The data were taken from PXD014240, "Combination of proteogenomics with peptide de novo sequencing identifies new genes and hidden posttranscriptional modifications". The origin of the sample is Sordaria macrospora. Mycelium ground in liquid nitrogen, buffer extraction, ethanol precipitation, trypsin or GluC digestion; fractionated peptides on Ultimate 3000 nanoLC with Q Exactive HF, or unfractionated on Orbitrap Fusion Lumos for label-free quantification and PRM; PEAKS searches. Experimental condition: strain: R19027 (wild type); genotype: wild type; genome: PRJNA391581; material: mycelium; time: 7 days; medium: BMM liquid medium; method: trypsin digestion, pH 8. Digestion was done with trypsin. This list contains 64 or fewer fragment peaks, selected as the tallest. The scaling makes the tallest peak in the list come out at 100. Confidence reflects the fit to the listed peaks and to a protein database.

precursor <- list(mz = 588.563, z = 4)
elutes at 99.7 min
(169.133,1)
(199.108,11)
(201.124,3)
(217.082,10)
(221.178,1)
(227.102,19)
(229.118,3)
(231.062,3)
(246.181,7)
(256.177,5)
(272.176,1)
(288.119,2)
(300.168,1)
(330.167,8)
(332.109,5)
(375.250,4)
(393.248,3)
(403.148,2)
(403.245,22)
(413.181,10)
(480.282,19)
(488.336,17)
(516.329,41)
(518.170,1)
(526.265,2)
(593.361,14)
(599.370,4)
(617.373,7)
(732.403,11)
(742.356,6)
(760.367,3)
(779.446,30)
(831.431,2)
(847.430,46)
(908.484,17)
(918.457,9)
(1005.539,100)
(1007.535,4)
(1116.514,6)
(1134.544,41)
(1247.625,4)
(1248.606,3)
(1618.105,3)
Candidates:
  RVFITDDATDLVPEWLSFVK - secure, 99%
Matched intensity: 93% | Organism: Sordaria macrospora | Precursor neutral mass: 2350.223 Da | Stretches of unproven order: R1-V2, A8-D10, V19-K20
Explained peaks: 1005.54 = y8 | 847.43 = b7 | 1134.54 = b10 | 516.33 = b4 | 779.45 = y6 | 403.25 = b3 | 480.28 = y4 | 227.10 = int(PE) | 488.34 = a4 | 908.48 = y7 | 593.36 = y5 | 199.11 = int(PE-CO) | 732.40 = b6 | 413.18 = int(PEW) | 217.08 = int(TD) | 330.17 = int(ITD) | 617.37 = b5 | 246.18 = y2 | 332.11 = int(TDD) | 256.18 = b2 | 1247.63 = b11 | 375.25 = a3 | 599.37 = b5-H2O | 760.37 = int(PEWLSF) | 229.12 = int(DL) | 201.12 = int(LS) | 393.25 = y3 | 231.06 = int(DD) | 288.12 = int(DAT) | 403.15 = int(TDDA) | 526.27 = int(PEWL) | 272.18 = int(WL-CO) | 300.17 = int(WL)